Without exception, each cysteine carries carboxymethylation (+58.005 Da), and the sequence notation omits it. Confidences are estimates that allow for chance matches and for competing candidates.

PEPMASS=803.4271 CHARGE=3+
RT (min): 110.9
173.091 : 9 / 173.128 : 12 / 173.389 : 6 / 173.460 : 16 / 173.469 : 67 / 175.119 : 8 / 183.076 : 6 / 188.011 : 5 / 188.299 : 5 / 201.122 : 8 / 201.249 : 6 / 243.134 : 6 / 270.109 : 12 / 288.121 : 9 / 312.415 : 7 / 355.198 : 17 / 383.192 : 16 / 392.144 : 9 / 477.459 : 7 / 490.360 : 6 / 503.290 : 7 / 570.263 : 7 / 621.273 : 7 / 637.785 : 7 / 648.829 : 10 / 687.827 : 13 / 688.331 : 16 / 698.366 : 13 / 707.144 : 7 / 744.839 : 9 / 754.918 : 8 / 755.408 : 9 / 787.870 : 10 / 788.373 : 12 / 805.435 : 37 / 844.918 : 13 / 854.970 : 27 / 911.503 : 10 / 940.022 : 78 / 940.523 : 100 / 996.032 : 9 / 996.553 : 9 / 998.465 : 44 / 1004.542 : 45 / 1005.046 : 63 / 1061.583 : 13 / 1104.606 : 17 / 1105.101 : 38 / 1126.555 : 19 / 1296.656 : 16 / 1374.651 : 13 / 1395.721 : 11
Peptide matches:
- EASLEGLVTIVGLKPETM[+31.9898]YAVR, highly likely
Mods: dioxidation on M18; Theoretical neutral mass: 2407.2669 Da; Share of listed intensity explained: 69%; Backbone bonds with an ion: 13 of 21; Order not shown by the fragments: E1-A2, G12-L13, P15-V21
Assignments:
173.091 a2
173.128 internal-SL-CO
175.119 y1
183.076 b2-H2O
201.122 internal-SL
243.134 internal-LE
270.109 b3-H2O
288.121 b3
355.198 internal-KPE
383.192 b4-H2O
648.829 y11(2+)
698.366 y12(2+)
754.918 y13(2+)
805.435 y14(2+)
854.970 y15(2+)
911.503 y16(2+)
940.022 y17(2+)
940.523 y17(2+) 13C
996.032 y18-NH3(2+)
998.465 y8
1004.542 y18(2+)
1005.046 y18(2+) 13C
1104.606 y20(2+)
1105.101 y20(2+) 13C
1126.555 y9
1296.656 y11
1395.721 y12

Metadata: Sample source (organism): Sus scrofa. Sample conditions: material: small intestinal submucosa; treatment: decellularized (commercial). Proteins were proteolysed with trypsin. Mass spectrometer: Orbitrap Fusion.